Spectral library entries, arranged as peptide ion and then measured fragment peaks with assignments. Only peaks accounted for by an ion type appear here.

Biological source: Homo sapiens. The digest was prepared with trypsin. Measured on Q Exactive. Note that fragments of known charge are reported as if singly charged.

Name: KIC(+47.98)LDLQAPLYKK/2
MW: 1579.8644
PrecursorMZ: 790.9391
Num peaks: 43
101.07 5 immonium Q
101.11 5 a1
129.10 97 y1-H2O
130.09 8 y1-NH3
136.08 20 immonium Y
147.11 13 y1
169.10 4 int AP
183.15 7 int PL-CO
201.12 5 int LD-CO
211.14 15 int PL
214.19 6 a2
224.17 4 b2-H2O
229.12 4 int LD
242.15 3 int LQ
242.19 65 b2
275.21 22 y2
282.18 5 int APL
292.16 29 int YK
357.18 2 int DLQ
374.21 15 int PLY
380.11 5 int C(+47.98)LD
393.18 67 b3
428.21 8 int DLQA
438.27 32 y3
445.24 7 int APLY
478.27 9 a4
493.19 2 int IC(+47.98)LD
502.30 17 int PLYK
506.26 32 b4
551.36 5 y4
603.27 3 b5-H2O
621.29 59 b5
648.40 100 y5
719.44 60 y6
734.37 9 b6
830.48 24 y7-NH3
847.50 20 y7
933.47 6 b8
960.59 39 y8
1057.59 10 y9-H2O
1075.61 95 y9
1188.70 24 y10
1339.68 6 y11
Posterior probability: 90%